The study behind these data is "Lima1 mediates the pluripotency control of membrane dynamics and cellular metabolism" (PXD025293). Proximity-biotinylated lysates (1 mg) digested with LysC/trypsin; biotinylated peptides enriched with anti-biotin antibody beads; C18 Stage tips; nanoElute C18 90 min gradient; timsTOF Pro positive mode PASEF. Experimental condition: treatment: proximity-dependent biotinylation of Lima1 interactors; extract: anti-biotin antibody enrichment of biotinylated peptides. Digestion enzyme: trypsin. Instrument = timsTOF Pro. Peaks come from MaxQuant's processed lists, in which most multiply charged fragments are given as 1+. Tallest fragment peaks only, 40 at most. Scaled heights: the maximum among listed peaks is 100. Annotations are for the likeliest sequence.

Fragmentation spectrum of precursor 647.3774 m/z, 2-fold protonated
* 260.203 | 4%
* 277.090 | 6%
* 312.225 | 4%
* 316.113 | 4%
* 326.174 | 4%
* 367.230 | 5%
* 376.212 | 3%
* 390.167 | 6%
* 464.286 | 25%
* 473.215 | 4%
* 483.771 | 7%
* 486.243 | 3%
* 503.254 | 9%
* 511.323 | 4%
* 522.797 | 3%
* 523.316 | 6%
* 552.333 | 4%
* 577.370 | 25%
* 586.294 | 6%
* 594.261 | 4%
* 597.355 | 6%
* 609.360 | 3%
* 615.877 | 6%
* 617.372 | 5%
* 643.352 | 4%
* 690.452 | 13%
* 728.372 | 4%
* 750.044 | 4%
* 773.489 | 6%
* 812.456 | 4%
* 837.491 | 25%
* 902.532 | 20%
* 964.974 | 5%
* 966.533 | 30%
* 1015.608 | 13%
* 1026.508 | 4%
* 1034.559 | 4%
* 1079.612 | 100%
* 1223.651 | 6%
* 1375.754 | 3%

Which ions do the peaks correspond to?
y9 1079.61
y8 966.53
y4 464.29
y7 837.49
y5 577.37
y8-64 902.53
y6 690.45
int. ILEM[Oxidation] 503.25
y8^2 483.77
y7-64 773.49
int. LEM[Oxidation] 390.17
b5-18 586.29
b9 1034.56
b7-18 812.46

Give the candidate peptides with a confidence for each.
TILEM[Oxidation]ILGFLK
P(correct): 99%
Runners-up: none

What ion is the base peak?
m/z 1079.612 is identified as y9, representing the last 9 residues (LEMILGFLK), charge 1+.

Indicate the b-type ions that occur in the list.
b9.

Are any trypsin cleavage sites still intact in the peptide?
None.